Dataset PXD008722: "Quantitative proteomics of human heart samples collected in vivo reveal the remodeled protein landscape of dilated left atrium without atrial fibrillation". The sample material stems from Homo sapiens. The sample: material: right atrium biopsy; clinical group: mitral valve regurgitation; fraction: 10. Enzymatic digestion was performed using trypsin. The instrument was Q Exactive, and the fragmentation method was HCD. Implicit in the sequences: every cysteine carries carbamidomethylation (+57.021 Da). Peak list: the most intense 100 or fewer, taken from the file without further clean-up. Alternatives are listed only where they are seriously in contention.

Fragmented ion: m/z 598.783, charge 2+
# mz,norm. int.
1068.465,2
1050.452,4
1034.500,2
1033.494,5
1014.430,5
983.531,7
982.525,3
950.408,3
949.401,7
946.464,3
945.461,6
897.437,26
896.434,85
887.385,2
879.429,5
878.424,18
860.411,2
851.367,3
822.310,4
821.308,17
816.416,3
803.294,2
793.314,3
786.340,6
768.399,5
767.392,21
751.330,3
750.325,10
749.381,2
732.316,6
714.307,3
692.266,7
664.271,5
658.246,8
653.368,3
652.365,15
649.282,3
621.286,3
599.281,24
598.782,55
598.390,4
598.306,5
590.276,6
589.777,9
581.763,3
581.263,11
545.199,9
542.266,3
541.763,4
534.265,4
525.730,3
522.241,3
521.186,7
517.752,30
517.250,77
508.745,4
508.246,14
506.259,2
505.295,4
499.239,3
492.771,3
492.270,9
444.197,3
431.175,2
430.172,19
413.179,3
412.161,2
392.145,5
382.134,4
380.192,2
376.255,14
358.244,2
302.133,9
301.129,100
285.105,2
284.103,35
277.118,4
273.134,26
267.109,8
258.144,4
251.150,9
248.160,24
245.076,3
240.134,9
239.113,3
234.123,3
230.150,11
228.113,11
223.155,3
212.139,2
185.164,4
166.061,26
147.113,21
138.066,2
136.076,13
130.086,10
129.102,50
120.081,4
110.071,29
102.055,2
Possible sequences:
  YHEDFEKTK: secure, 99%
PTMs: none | Chemical formula: C54H77N13O18 | Monoisotopic mass: 1195.5510 Da | Share of listed intensity explained: 79% | Source protein: Nebulette (NEBL, O76041) | Protein positions: 785-793 | Protein's organism: Homo sapiens | Neutral mass: 1195.551 Da | Order taken from the database: none
Fragment ions:
102.055  Imm-E
110.071  Imm-H
120.081  Imm-F
129.102  y1-18
130.086  y1-17
136.076  Imm-Y
147.113  y1
230.150  y2-18
239.113  int HE-28
240.134  int EK-18
245.076  int ED
248.160  y2
258.144  int EK
267.109  int HE
273.134  a2
277.118  int FE
301.129  b2
302.133  b2 M+1
358.244  y3-18
376.255  y3
382.134  int HED
392.145  int EDF
412.161  b3-18
430.172  b3
431.175  b3 M+1
505.295  y4
506.259  int FEKT
508.246  y8-18(2+)
508.745  y8-18(2+) M+1
517.250  y8(2+)
517.752  y8(2+) M+1
521.186  int EDFE
525.730  b8(2+)
545.199  b4
589.777  parent-18(2+)
590.276  parent-18(2+) M+1
598.782  parent(2+)
599.281  parent(2+) M+1
652.365  y5
653.368  y5 M+1
664.271  a5
692.266  b5
749.381  y6-18
767.392  y6
768.399  y6 M+1
793.314  a6
803.294  b6-18
821.308  b6
822.310  b6 M+1
878.424  y7-18
879.429  y7-18 M+1
896.434  y7
897.437  y7 M+1
949.401  b7
950.408  b7 M+1
1033.494  y8
1034.500  y8 M+1
1050.452  b8